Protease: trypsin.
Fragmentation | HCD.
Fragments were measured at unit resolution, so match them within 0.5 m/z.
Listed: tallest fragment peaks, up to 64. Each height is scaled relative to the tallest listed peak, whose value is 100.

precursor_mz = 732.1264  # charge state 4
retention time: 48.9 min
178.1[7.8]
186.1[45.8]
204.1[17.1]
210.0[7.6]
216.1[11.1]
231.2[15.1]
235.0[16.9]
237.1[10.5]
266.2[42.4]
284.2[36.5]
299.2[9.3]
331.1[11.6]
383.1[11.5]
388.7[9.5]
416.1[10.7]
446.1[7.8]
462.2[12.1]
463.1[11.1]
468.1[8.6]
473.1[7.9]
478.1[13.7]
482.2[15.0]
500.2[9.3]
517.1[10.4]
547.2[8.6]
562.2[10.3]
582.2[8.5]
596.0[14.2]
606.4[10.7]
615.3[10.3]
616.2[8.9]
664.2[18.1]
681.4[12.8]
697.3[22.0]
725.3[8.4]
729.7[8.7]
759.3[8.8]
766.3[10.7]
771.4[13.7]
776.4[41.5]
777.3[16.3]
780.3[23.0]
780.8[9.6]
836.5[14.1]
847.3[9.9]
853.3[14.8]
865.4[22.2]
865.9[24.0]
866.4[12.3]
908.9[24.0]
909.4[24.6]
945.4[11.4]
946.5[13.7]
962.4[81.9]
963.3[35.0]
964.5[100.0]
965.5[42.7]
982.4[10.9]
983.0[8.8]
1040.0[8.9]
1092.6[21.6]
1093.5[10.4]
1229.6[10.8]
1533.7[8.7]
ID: (+57.02)-KIFTNDADFSGITNDHKPAVSQVVHK [0.75]; or K(+57.02)IFTNDADFSGITNDHKPAVSQVVHK [0.15]
Too few site-determining ions to place the modification firmly.
Peaks accounted for (first sequence): b(1) (186.1), y(2)-H2O (266.2), y(2) (284.2), b(2) (299.2), b(5)^2 (331.1), y(3) (383.1), b(6)^2 (388.7), b(3) (446.1), y(4) or b(8)^2 (482.2), b(4) or y(10)^2 (547.2), y(6) (697.3), b(13)-H2O^2 (725.3), y(13)^2 (729.7), b(6)-NH3 (759.3), y(14)-H2O^2 (771.4), b(6) (776.4), b(6) iso1 (777.3), y(14)^2 (780.3), b(7) (847.3), y(16)^2 (865.9), y(17)^2 (909.4), b(8)-NH3 (945.4), y(9)-H2O (946.5), b(8) (962.4), b(8) iso1 (963.3), y(9) (964.5), y(9) iso1 (965.5), y(18)^2 (982.4), y(19)^2 (1040.0), y(10) (1092.6), y(10) iso1 (1093.5), y(11) (1229.6)